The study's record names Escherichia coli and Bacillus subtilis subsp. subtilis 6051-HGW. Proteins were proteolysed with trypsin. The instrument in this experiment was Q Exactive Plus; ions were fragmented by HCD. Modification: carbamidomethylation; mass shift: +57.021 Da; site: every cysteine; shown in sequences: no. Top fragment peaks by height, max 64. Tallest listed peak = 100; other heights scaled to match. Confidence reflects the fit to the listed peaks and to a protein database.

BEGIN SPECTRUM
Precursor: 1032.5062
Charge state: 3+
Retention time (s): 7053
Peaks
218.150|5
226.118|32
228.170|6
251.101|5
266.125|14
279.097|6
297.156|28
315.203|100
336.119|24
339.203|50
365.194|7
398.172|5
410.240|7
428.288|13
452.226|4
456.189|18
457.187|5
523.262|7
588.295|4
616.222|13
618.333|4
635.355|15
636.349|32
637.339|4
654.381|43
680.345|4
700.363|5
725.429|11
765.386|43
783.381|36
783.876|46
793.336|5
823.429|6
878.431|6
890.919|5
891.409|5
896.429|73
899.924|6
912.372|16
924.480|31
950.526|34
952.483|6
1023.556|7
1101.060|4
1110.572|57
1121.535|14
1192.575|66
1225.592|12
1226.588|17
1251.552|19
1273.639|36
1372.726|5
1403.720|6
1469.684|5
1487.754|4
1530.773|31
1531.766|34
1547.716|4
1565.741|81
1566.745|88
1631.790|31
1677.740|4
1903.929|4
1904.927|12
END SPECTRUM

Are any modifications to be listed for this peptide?
No, none to report.

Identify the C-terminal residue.
Lysine [K].

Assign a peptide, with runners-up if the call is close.
GHAVSALEMPQAPLQPGWDCPQAPEIPAK [99%]

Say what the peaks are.
218.150 [y2], 226.118 [internal PQ], 266.125 [b3], 297.156 [internal PQA], 315.203 [y3], 339.203 [internal PLQ], 365.194 [b4], 410.240 [internal QAPL], 428.288 [y4], 452.226 [b5], 456.189 [internal PGWD], 457.187 [internal CPQA], 523.262 [b6], 616.222 [internal PGWDC], 618.333 [b7-H2O], 635.355 [internal PQAPLQ], 636.349 [b7], 654.381 [y6], 725.429 [y7], 765.386 [b8], 783.381 [y14^2+], 783.876 [y14^2+ 13C], 878.431 [b9-H2O], 896.429 [b9], 950.526 [y9], 952.483 [y17^2+], 1110.572 [y10], 1121.535 [b11], 1192.575 [b12], 1225.592 [y11], 1226.588 [y11 13C], 1530.773 [b15], 1531.766 [b15 13C], 1547.716 [y14-H2O], 1565.741 [y14], 1566.745 [y14 13C], 1903.929 [y17]

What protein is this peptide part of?
Iron(III) enterobactin esterase (fes, P13039, Escherichia coli), residues 138 to 166.

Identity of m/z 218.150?
The peak at m/z 218.150 is y2: the last 2 residues (AK), charge 1+.

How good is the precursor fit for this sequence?
With a calculated m/z of 1032.5074, the error comes to -1.2 ppm.